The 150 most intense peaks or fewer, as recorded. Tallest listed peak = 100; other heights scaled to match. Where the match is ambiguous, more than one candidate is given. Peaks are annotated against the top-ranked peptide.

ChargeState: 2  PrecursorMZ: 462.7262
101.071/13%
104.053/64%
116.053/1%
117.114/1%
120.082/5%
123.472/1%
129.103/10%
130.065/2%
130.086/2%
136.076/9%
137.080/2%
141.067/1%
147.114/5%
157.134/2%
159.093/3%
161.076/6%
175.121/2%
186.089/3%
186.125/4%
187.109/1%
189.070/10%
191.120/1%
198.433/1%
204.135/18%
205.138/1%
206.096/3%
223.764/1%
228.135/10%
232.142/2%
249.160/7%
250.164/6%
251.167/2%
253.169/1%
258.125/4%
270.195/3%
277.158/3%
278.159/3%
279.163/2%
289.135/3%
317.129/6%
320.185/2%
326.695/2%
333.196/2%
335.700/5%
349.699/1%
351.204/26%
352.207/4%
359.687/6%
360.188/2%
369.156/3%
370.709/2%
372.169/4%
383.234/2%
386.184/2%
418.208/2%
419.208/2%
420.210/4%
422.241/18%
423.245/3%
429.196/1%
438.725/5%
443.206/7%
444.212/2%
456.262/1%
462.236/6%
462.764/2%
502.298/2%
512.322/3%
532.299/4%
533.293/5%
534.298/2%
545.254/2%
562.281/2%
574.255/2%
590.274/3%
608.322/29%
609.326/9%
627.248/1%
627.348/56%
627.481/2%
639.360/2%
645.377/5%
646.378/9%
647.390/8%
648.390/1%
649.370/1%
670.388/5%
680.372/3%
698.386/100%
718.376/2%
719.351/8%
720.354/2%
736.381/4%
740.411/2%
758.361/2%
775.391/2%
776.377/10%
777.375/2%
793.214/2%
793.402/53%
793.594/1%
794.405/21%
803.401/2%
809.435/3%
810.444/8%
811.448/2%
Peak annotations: {"101.071": "imm. Q", "104.053": "imm. M", "120.082": "imm. F", "129.103": "y1-H2O", "130.086": "y1-NH3", "147.114": "y1", "159.093": "imm. W", "161.076": "a2", "186.089": "internal GQ", "186.125": "y2-H2O", "187.109": "y2-NH3", "189.070": "b2", "204.135": "y2", "205.138": "y2 13C", "258.125": "internal WA", "289.135": "a3", "317.129": "b3", "333.196": "y3-H2O", "351.204": "y3", "352.207": "y3 13C", "372.169": "internal GQW", "386.184": "internal QWA", "422.241": "y4", "423.245": "y4 13C", "443.206": "internal GQWA", "444.212": "internal GQWA 13C", "608.322": "y5", "609.326": "y5 13C", "719.351": "y6-NH3", "720.354": "y6-NH3 13C", "736.381": "y6", "776.377": "y7-NH3", "777.375": "y7-NH3 13C", "793.402": "y7", "794.405": "y7 13C"}
Ranking:
- MGQWAFGK: near certain, 99%
Explained intensity: 50%
Bond coverage: 7 of 7
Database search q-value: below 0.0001
Precursor neutral mass: 923.438 Da

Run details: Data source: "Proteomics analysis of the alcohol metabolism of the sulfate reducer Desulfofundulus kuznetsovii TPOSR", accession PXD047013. Sampled organism(s): Desulfofundulus sp. TPOSR. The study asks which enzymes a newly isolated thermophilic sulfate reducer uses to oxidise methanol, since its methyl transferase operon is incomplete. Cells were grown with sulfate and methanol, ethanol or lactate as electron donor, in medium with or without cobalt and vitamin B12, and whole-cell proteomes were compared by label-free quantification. Conditions of this sample: strain: TPOSR (DSM 110707); genome: GCF_011393055.1; material: cells; treatment: lactate (20 mM) as electron donor; time: mid-exponential phase. Digestion of the proteins employed trypsin. Instrument = Orbitrap Exploris 480; fragmentation = HCD.